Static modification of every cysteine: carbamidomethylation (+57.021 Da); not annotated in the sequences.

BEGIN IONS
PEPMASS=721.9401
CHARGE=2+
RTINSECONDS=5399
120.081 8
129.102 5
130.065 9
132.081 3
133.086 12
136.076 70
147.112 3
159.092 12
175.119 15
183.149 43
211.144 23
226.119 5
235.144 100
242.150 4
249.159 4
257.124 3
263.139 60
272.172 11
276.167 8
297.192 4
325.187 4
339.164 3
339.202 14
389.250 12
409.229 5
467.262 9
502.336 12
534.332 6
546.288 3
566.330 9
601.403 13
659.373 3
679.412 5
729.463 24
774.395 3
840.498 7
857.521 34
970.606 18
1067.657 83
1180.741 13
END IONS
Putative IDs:
1. YVLPLQQVILTR (prob. 0.99)
Modified residues: none
Molecular formula: C68H115N17O17
Error: -0.0 ppm
Intensity explained: 86%
Bonds covered: 10 of 11
Species: Aspergillus fumigatus
Observed mass: 1441.866 Da
Matched peaks:
- imm(Y), 136.08
- y_1, 175.12
- LP-CO internal, 183.15
- LP internal, 211.14
- a_2, 235.14
- LQ internal, 242.15
- QQ internal, 257.12
- b_2, 263.14
- y_2, 276.17
- PLQ internal, 339.20
- y_3, 389.25
- PLQQ internal, 467.26
- y_4, 502.34
- y_9++, 534.33
- PLQQV internal, 566.33
- y_5, 601.40
- PLQQVI internal, 679.41
- y_6, 729.46
- y_7-NH3, 840.50
- y_7, 857.52
- y_8, 970.61
- y_9, 1067.66
- y_10, 1180.74

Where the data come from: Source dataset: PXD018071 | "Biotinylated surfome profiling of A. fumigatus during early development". Sample origin: Aspergillus fumigatus CEA10. Conditions of this sample: strain: CEA10; extract: SDS buffer extract. The protease used was trypsin. Source instrument: Q Exactive HF.